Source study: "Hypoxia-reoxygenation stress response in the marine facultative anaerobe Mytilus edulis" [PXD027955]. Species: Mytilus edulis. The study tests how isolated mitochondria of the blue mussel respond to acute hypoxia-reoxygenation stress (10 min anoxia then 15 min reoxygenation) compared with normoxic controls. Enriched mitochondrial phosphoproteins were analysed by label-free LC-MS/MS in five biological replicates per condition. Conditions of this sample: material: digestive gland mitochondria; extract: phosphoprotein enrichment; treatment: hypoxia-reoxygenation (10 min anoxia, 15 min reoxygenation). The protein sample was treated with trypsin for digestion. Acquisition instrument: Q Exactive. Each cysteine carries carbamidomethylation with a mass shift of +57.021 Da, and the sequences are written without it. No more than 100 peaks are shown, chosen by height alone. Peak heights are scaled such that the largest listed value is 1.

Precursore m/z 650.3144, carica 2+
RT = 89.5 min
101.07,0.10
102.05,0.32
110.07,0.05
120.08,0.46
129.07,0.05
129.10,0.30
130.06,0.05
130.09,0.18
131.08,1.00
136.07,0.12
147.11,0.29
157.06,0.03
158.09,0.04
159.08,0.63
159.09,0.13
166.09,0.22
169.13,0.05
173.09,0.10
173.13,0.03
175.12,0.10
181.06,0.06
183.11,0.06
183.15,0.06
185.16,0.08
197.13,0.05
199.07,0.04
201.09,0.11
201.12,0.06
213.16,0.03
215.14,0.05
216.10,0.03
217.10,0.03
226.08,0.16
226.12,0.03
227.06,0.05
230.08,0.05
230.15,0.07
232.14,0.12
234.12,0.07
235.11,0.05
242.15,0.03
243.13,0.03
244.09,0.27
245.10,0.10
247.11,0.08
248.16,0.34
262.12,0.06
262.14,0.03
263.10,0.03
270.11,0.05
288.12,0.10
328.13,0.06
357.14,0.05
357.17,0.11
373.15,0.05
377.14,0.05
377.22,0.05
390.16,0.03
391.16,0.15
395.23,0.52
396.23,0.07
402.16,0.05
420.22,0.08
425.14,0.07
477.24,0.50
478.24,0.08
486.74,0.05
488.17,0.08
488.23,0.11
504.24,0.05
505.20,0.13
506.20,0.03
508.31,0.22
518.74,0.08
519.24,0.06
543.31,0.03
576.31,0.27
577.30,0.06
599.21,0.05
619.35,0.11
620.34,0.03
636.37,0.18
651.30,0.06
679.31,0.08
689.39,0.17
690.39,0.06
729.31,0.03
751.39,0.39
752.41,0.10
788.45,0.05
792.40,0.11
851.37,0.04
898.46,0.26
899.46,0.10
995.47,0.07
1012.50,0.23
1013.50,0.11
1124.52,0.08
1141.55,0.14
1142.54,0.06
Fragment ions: 131.08: a2 | 159.08: b2 | 395.23: y3 | 120.08: imm. F | 751.39: y6 | 248.16: y2 | 102.05: imm. E | 129.10: y1-H2O | 147.11: y1 | 244.09: internal EN | 898.46: y7 | 1012.50: y8 | 508.31: y4 | 636.37: y5 | 130.09: y1-NH3 | 226.08: internal EN-H2O | 391.16: internal ENF | 1141.55: y9 | 505.20: internal NFDQ | 1013.50: y8 iso1 | 201.09: internal AE | 619.35: y5-NH3 | 357.17: internal DQI | 101.07: imm. Q | 899.46: y7 iso1 | 288.12: b3 | 245.10: internal EN iso1 | 173.09: internal AE-CO | 1124.52: y9-NH3 | 230.15: y2-H2O | 234.12: internal NF-CO | 995.47: y8-NH3 | 396.23: y3 iso1 | 262.12: internal NF | 373.15: internal ENF-H2O | 235.11: internal FD-CO | 504.24: internal FDQI | 402.16: b4 | 377.14: internal NFD | 270.11: b3-H2O | 377.22: y3-H2O | 242.15: internal QI | 506.20: internal NFDQ iso1 | 263.10: internal FD | 216.10: internal EN-CO
Top hit: SAENFDQIFTK (high, 99%)
Modified residues: none
Calculated monoisotopic mass: 1298.6143 Da
Mass error: -0.0 ppm
Protein's organism: Mytilus edulis
Measured neutral mass: 1298.614 Da
Order not shown by the fragments: S1-A2